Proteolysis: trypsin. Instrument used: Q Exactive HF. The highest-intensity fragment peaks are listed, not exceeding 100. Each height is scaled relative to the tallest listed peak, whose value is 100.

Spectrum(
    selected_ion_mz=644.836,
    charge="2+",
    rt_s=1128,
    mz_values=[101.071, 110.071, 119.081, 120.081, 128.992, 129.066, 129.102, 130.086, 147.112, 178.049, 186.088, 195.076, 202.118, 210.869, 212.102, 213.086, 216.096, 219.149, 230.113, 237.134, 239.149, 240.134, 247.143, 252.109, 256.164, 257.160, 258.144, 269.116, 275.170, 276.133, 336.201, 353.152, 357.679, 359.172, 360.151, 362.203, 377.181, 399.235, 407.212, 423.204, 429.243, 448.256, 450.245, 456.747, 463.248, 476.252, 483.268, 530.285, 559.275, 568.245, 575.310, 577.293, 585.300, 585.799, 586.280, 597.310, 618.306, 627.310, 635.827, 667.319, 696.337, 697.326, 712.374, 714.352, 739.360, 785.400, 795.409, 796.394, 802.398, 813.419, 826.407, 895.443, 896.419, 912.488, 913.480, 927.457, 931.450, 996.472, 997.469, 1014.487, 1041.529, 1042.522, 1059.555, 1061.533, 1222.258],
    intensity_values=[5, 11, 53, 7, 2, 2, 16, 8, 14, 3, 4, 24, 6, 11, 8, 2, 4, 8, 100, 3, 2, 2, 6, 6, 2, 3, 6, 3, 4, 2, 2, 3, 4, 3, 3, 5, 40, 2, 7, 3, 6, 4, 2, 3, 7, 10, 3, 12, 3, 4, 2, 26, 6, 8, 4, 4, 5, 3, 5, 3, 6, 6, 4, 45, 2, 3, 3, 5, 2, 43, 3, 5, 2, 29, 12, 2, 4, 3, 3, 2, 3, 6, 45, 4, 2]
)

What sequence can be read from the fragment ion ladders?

Precursor m/z 644.836, charge 2+, neutral mass 1287.657 Da.

y ladder from the C-terminus, baseline water + proton = 19.018:
y1 147.112: +128.094 = K
y2 275.170: +128.058 = Q
y3 362.203: +87.033 = S
y4 463.248: +101.045 = T
y5 577.293: +114.045 = N
y6 714.352: +137.059 = H
y7 813.419: +99.067 = V
y8 912.488: +99.069 = V
y9 1059.555: +147.067 = F
From the final y ion to the full peptide (MH+): 229.11 = a gap that fits Q + T (order open)

b ladder, starting at 1.007 for a proton, read from the N-terminus:
b2 230.113: +229.106 = a gap that fits Q + T (order open)
b3 377.181: +147.068 = F
b4 476.252: +99.071 = V
b5 575.310: +99.058 = V
b6 712.374: +137.064 = H
b7 826.407: +114.033 = N
b8 927.457: +101.050 = T
b9 1014.487: +87.030 = S
The whole peptide (MH+ - H2O) lies 256.17 above the last b ion, matching a gap that fits K + Q (order open)

That gives [229.106]FVVHNTSQK; these steps do not settle the rest.

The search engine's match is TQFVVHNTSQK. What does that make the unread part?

229.106 = TQ (calculated 229.106)
Calculated mass 1287.657 Da; observed 1287.657 Da.

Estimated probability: 99%
Ions assigned: 147.112 = y1; 275.170 = y2; 362.203 = y3; 463.248 = y4; 577.293 = y5; 714.352 = y6; 357.679 = y6^2; 813.419 = y7; 407.212 = y7^2; 912.488 = y8; 456.747 = y8^2; 1059.555 = y9; 530.285 = y9^2; 230.113 = b2; 377.181 = b3; 476.252 = b4; 575.310 = b5; 712.374 = b6; 826.407 = b7; 927.457 = b8; 1014.487 = b9; 129.102 = y1-H2O; 130.086 = y1-NH3; 257.160 = y2-H2O; 258.144 = y2-NH3; 559.275 = y5-H2O; 696.337 = y6-H2O; 697.326 = y6-NH3; 795.409 = y7-H2O; 796.394 = y7-NH3; 1042.522 = y9-NH3; 585.300 = y10-H2O^2; 585.799 = y10-NH3^2; 212.102 = b2-H2O; 213.086 = b2-NH3; 359.172 = b3-H2O; 360.151 = b3-NH3; 997.469 = b9-NH3; 202.118 = a2; 448.256 = a4; 635.827 = precursor-H2O^2; 216.096 = NT internal; 219.149 = FV-CO internal; 237.134 = VH internal; 247.143 = FV internal; 252.109 = HN internal; 276.133 = QF internal; 336.201 = VVH internal; 450.245 = VVHN internal; 483.268 = FVVH internal; 101.071 = immonium Q; 110.071 = immonium H; 120.081 = immonium F